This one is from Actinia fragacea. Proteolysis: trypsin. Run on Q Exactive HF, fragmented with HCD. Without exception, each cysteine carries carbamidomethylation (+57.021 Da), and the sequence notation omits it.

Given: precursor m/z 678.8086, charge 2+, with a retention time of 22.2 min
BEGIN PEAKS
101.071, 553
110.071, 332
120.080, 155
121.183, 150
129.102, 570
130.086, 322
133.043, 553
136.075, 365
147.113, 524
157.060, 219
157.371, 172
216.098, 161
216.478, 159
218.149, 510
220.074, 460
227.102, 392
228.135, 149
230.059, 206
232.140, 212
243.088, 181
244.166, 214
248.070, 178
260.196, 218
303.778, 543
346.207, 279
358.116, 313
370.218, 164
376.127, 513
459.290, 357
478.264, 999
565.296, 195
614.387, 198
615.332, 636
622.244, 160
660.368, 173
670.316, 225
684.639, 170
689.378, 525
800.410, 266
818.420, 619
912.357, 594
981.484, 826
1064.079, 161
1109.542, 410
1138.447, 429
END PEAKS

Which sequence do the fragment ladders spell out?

Precursor at m/z 678.8086 and 2+, hence neutral mass 1355.603 Da.

Starting from water plus a proton (19.018), the y series reads from the C-terminus:
y1 147.113: +128.095 = K
y2 218.149: +71.036 = A
y3 346.207: +128.058 = Q
y4 459.290: +113.083 = L/I
y6 689.378: +230.088 = perhaps E + T (order unknown)
y7 818.420: +129.042 = E
y8 981.484: +163.064 = Y
y9 1109.542: +128.058 = Q
Spacing between the final y ion and MH+: 247.07 = perhaps C(+57.02) + S (order unknown)

Series: b; read from: N-terminus; start: a proton (1.007):
b2 248.070: +247.063 = perhaps C(+57.02) + S (order unknown)
b3 376.127: +128.057 = Q

Sequence with mass gaps: <gap 247.063>QYE<gap 230.088>LQAK. L = Leu or Ile.

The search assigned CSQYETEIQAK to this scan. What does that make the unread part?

C[Carbamidomethyl]S weighs 247.063, for the gap of 247.063.
TE weighs 230.090, for the gap of 230.088.
Whole peptide: calculated 1355.603 Da, measured 1355.603.

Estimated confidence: 0.99
Assigned peaks: 147.113 (y1 +K), 218.149 (y2 +A), 346.207 (y3 +Q), 459.290 (y4 +I), 689.378 (y6 +TE), 818.420 (y7 +E), 981.484 (y8 +Y), 1109.542 (y9 +Q), 248.070 (b2 +CS), 376.127 (b3 +Q), 129.102 (y1-H2O), 130.086 (y1-NH3), 800.410 (y7-H2O), 230.059 (b2-H2O), 358.116 (b3-H2O), 133.043 (a1), 220.074 (a2), 216.098 (int. SQ), 101.071 (imm Q), 136.075 (imm Y)